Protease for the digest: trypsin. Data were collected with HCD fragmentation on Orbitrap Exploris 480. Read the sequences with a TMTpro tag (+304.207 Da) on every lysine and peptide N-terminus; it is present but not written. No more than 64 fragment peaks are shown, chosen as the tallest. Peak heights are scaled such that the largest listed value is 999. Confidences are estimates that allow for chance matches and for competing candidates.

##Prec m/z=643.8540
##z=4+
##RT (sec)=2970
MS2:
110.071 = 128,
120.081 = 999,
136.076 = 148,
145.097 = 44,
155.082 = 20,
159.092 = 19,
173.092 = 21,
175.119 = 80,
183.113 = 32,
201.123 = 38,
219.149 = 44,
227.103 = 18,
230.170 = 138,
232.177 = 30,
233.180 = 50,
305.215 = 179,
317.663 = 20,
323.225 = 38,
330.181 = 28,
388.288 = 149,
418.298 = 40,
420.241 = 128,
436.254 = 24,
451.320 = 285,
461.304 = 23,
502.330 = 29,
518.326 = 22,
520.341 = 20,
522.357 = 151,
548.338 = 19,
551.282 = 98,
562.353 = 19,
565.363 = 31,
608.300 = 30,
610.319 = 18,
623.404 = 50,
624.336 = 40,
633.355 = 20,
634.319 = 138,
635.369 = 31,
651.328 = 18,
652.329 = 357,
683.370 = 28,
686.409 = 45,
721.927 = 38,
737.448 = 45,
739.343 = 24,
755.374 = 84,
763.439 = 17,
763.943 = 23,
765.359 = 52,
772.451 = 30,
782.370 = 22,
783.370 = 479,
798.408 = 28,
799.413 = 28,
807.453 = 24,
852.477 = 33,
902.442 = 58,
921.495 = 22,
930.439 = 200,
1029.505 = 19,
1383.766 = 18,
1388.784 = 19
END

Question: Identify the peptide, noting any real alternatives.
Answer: DMTMFVTASKDNTAK, 0.99

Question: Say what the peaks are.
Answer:
- 120.08: imm. F
- 145.10: int TA-CO
- 155.08: int TA-H2O
- 173.09: int TA
- 183.11: int VT-H2O
- 201.12: int VT
- 305.22: whole tag
- 420.24: b1
- 451.32: y1
- 502.33: int SK-H2O
- 520.34: int SK
- 522.36: y2
- 548.34: int KD
- 551.28: b2
- 623.40: y3
- 624.34: a3
- 634.32: b3-H2O
- 635.37: int SKD
- 652.33: b3
- 686.41: y7++
- 721.93: y8++
- 737.45: y4
- 755.37: a4
- 763.44: y9-H2O++
- 763.94: y9-NH3++
- 765.36: b4-H2O
- 772.45: y9++
- 783.37: b4
- 852.48: y5
- 902.44: a5
- 930.44: b5
- 1029.51: b6

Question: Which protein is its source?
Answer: Eukaryotic translation initiation factor 3 subunit I (EIF3I, Q13347), residues 199 to 213.

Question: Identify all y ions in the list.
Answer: y1, y2, y3, y4, y5, y7, y8 and y9.

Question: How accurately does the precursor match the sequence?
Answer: With a calculated m/z of 643.8537, the error comes to +0.4 ppm.